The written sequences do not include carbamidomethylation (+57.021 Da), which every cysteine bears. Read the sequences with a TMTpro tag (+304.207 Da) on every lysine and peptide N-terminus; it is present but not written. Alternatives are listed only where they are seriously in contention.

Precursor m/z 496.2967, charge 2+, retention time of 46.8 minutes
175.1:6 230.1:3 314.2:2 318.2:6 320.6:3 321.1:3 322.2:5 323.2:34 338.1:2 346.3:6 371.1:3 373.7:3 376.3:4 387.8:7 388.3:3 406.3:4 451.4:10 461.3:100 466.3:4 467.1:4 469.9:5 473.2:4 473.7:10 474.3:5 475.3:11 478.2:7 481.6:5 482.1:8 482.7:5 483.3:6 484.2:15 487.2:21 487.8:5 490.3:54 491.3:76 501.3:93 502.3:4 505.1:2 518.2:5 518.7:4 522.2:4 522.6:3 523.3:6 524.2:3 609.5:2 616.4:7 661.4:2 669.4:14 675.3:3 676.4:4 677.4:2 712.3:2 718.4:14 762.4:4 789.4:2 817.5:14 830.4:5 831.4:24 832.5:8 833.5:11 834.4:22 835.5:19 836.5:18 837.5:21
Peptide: ADLGGVR 50%; or ADIGGVR 50%
Precursor neutral mass: 990.579 Da
Explained peaks (best match): 175.1 = y1; 314.2 = y3-17; 376.3 = b1; 388.3 = y4; 484.2 = y5-17; 487.2 = precursor-18^2; 491.3 = b2; 501.3 = y5; 502.3 = y5 M+1; 616.4 = y6; 661.4 = b4; 718.4 = b5; 817.5 = b6

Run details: organism=Streptomyces formicae. Recorded for this sample: material: whole-cell biomass; medium: SFM agar; time: 5 days growth. Protease used: trypsin. The instrument in this experiment was Orbitrap Eclipse; ions were fragmented by CID. MS2 resolution: low (0.5 m/z tolerance).